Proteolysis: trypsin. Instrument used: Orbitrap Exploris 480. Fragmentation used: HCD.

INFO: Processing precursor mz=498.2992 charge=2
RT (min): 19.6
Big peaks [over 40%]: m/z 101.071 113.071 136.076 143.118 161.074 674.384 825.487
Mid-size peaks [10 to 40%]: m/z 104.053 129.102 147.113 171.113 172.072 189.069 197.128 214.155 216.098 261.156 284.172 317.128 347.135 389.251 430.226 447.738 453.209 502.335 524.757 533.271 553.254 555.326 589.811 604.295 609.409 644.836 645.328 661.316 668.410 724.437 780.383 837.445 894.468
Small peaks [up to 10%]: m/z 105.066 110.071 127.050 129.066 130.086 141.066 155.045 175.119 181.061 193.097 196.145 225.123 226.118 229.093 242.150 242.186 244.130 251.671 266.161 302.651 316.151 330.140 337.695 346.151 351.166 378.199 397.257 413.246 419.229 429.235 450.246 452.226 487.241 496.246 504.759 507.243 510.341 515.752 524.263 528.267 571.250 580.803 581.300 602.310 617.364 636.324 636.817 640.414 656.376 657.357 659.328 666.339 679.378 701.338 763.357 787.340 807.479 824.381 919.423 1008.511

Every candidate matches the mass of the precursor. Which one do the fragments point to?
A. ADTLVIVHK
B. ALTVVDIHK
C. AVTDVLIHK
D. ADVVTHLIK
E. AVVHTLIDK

C, peptide AVTDVLIHK.

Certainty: 0.99
Labelled peaks:
| m/z | ion |
|---|---|
| 147.113 | y1+ |
| 284.172 | y2+ |
| 397.257 | y3+ |
| 510.341 | y4+ |
| 609.409 | y5+ |
| 724.437 | y6+ |
| 825.487 | y7+ |
| 413.246 | y7++ |
| 171.113 | b2+ |
| 129.102 | y1-H2O+ |
| 130.086 | y1-NH3+ |
| 266.161 | y2-H2O+ |
| 807.479 | y7-H2O+ |
| 143.118 | a2+ |
| 110.071 | imm(H) |
Probably co-isolated: GMQLGNGYGDLKNK (3+), giving b2+ 189.069, y2+ 261.156, b3+ 317.128, y3+ 389.251, y4+ 502.335, y5+ 617.364, y6+ 674.384, y7+ 837.445, y8+ 894.468, y9+ 1008.511